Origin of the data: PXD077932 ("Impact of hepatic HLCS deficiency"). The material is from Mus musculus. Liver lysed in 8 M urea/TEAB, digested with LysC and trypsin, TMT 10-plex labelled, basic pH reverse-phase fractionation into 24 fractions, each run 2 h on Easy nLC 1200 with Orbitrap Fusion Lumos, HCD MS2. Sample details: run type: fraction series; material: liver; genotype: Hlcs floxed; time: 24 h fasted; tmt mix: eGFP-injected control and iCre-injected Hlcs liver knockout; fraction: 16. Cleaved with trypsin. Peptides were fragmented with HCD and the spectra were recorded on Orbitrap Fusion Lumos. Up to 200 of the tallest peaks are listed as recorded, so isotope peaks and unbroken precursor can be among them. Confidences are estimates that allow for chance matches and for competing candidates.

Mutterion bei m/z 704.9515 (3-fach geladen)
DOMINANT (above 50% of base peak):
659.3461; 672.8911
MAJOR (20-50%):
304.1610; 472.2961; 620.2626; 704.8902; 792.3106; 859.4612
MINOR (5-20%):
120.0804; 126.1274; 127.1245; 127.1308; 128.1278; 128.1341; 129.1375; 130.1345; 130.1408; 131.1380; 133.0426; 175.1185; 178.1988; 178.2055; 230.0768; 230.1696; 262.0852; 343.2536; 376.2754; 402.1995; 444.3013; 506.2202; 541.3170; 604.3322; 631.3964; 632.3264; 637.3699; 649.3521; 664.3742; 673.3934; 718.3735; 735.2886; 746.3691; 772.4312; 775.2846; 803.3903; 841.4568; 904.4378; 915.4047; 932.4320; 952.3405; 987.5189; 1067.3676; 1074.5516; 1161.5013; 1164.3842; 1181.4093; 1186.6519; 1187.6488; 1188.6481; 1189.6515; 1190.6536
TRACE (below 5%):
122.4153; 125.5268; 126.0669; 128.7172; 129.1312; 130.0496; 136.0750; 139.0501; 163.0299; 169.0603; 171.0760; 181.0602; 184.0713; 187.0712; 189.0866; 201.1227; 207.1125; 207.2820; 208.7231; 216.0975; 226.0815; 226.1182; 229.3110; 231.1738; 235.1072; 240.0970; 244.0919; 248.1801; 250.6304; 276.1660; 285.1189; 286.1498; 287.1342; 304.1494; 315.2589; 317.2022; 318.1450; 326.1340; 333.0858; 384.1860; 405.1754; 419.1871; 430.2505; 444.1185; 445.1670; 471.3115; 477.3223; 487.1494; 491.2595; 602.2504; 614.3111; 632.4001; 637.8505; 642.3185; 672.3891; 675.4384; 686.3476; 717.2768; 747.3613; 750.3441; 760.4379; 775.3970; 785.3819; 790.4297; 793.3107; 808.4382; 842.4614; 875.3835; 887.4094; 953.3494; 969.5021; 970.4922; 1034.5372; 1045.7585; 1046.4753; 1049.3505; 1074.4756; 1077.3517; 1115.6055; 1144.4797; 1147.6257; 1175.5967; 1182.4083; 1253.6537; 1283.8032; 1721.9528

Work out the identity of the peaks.
y1 +R at 175.1185, y2 +E at 304.1610, y3 +D at 419.1871, y4 +S at 506.2202, y5 +N at 620.2626, y6 +D at 735.2886, y7 +G at 792.3106, y8 +C(+57.02) at 952.3405, y9 +D at 1067.3676, y10 +N at 1181.4093, b1 +(+229.16)-L at 343.2536, b2 +E at 472.2961, b3 +C(+57.02) at 632.3264, b4 +N at 746.3691, b5 +G at 803.3903, b6 +E at 932.4320, b7 +N at 1046.4753, b8 +D at 1161.5013, y2-H2O at 286.1498, y2-NH3 at 287.1342, y5-H2O at 602.2504, y6-H2O at 717.2768, y7-NH3 at 775.2846, y9-H2O at 1049.3505, y10-NH3 at 1164.3842, b3-H2O at 614.3111, b5-H2O at 785.3819, b6-NH3 at 915.4047, b8-NH3 at 1144.4797, a1 at 315.2589, a2 at 444.3013, a3 at 604.3322, a4 at 718.3735, a5 at 775.3970, a6 at 904.4378, internal GE-H2O at 169.0603, internal GE at 187.0712, internal EN-CO at 216.0975, internal EN-H2O at 226.0815, internal ND at 230.0768, internal EN at 244.0919, internal DC(+57.02)G at 333.0858, imm(C(cam)) at 133.0426, intact tag at 230.1696, reporter ion at 126.1274, reporter ion at 127.1245, reporter ion at 127.1308, reporter ion at 128.1278, reporter ion at 128.1341, reporter ion at 129.1312, reporter ion at 129.1375, reporter ion at 130.1345, reporter ion at 130.1408, reporter ion at 131.1380, intact tag iso1 at 231.1738, y7 iso1 at 793.3107, y8 iso1 at 953.3494, y10 iso1 at 1182.4083

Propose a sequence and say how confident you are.
(+229.16)-LEC(+57.02)NGENDC(+57.02)GDNSDER (prob. 99%)

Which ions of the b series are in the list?
b1, b2, b3, b4, b5, b6, b7 and b8.